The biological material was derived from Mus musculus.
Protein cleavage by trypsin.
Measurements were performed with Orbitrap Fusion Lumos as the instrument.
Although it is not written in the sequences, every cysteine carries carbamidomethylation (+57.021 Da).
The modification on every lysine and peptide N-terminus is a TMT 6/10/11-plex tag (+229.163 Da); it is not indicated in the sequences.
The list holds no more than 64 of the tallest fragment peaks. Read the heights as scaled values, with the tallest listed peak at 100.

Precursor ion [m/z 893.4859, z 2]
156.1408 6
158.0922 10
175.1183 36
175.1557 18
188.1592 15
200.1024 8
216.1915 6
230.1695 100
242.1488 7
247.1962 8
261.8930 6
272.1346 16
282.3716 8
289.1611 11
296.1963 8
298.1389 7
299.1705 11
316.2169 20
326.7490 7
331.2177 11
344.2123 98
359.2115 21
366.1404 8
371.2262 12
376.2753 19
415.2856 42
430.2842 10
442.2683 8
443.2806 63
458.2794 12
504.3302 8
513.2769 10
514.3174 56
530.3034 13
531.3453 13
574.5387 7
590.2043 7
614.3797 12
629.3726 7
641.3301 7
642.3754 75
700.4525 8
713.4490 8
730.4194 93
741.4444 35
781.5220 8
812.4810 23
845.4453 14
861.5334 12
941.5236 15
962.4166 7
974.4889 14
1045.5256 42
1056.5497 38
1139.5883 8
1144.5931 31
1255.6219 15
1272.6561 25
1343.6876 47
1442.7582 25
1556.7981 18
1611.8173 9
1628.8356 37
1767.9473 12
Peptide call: NVAQVAEDTVLQNR, 0.99
Precursor error: -0.6 ppm
Intensity explained: 76%
Bonds covered: 12 of 13
Protein match: Talin-2 (Tln2, Q71LX4)
Protein positions: 692-705
Order not fixed by the main ion series: L11-Q12
Fragment matches: y1 +R 175.1183 | y2 +N 289.1611 | y4 +LQ 530.3034 | y5 +V 629.3726 | y6 +T 730.4194 | y7 +D 845.4453 | y8 +E 974.4889 | y9 +A 1045.5256 | y10 +V 1144.5931 | y11 +Q 1272.6561 | y12 +A 1343.6876 | y13 +V 1442.7582 | b1 +N 344.2123 | b2 +V 443.2806 | b3 +A 514.3174 | b4 +Q 642.3754 | b5 +V 741.4444 | b6 +A 812.4810 | b7 +E 941.5236 | b8 +D 1056.5497 | y1-NH3 158.0922 | y2-NH3 272.1346 | y4-NH3 513.2769 | y11-NH3 1255.6219 | b9-H2O 1139.5883 | a1 316.2169 | a2 415.2856 | a4 614.3797 | a5 713.4490 | int(AQ) 200.1024 | int(LQ) 242.1488 | int(VAQ) 299.1705 | int(TVLQ) 442.2683 | cleaved tag 230.1695